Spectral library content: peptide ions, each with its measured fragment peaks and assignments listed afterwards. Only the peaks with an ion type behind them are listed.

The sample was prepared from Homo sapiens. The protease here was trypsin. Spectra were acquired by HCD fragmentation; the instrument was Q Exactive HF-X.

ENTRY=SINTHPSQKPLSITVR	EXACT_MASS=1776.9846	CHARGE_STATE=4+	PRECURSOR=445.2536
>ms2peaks
110.071/16 <imm(H)>
173.128/100 <a2>
175.118/7 <y1>
201.123/10 <b2>
295.141/5 <int. PSQ-H2O>
313.150/5 <int. PSQ>
335.146/6 <int. NTH-H2O>
353.156/9 <int. NTH>
375.235/9 <y3>
393.248/15 <y7++>
441.248/7 <int. PSQK>
454.933/8 <y12+++>
526.630/14 <y14+++>
564.844/5 <y10++>
575.352/27 <y5>
613.365/31 <y11++>
672.891/5 <y12-H2O++>
688.431/12 <y6>
785.488/40 <y7>
913.581/5 <y8>
END
Confidence in the match: high, 99%

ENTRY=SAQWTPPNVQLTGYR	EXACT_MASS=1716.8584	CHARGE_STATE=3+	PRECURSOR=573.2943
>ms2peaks
101.071/52 <imm(Q)>
131.081/33 <a2>
136.076/27 <imm(Y)>
159.076/33 <b2>
175.119/26 <y1>
212.104/20 <int. PN>
287.134/29 <b3>
309.154/49 <int. PPN>
395.205/19 <y3>
408.225/24 <int. PPNV>
496.252/74 <y4>
524.283/20 <y9++>
536.283/18 <int. PPNVQ>
564.291/14 <y10-NH3++>
609.337/100 <y5>
737.394/68 <y6>
836.463/39 <y7>
1047.549/30 <y9>
END
Confidence in the match: high, 99%